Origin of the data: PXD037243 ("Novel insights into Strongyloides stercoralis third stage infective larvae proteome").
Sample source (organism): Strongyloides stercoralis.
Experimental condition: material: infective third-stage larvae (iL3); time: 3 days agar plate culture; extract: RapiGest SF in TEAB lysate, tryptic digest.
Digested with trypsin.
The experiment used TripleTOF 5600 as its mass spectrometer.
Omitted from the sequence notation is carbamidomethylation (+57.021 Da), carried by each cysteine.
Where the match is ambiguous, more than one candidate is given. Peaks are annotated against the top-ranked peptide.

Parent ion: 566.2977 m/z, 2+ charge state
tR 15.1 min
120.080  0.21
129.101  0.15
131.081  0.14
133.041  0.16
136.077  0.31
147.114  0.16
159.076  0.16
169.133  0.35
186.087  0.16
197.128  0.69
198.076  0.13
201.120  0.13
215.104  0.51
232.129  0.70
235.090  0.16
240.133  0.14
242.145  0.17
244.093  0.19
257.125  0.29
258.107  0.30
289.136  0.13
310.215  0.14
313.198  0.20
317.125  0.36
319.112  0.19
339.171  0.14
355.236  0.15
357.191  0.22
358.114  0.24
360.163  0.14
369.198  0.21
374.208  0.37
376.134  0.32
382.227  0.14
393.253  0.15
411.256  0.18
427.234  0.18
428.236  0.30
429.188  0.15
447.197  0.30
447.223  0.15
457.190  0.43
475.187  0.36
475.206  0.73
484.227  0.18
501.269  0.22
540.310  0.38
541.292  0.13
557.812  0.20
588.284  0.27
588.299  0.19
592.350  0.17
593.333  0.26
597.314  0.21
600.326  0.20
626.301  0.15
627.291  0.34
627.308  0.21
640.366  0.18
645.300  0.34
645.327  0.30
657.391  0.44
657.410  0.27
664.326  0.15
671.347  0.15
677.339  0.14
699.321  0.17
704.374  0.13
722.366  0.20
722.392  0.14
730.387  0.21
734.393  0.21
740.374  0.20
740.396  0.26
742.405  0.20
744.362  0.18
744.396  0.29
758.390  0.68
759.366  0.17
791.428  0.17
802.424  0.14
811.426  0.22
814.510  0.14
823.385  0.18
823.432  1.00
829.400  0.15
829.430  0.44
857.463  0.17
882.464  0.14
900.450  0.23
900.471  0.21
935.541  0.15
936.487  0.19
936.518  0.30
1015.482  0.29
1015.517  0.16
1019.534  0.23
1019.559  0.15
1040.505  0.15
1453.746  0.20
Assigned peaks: a(2) = 131.08, b(2) = 159.08, y(2)-NH3 = 215.10, y(2) = 232.13, internal AAN = 257.13, b(3) = 319.11, internal IGLA = 355.24, b(4)-H2O = 358.11, y(4) = 374.21, b(4) = 376.13, b(5)-H2O = 457.19, b(5) = 475.21, b(6) = 588.28, b(7)-H2O = 627.29, y(7)-NH3 = 640.37, b(7) = 645.30, y(7) = 657.39, b(8)-H2O = 740.37, b(8) = 758.39, b(9)-H2O = 811.43, b(9) = 829.43, b(10)-H2O = 882.46, b(10) = 900.47
Peptide matches:
* SACGVIGLAANV [near certain]
Elemental formula: C47H82N14O16S
Calculated mass: 1130.5754 Da
Error: +4.8 ppm
Explained intensity: 32%
Bonds covered: 9 of 11
Species: Strongyloides stercoralis
Observed mass: 1130.581 Da
Order not fixed by the main ion series: S1-A2, N11-V12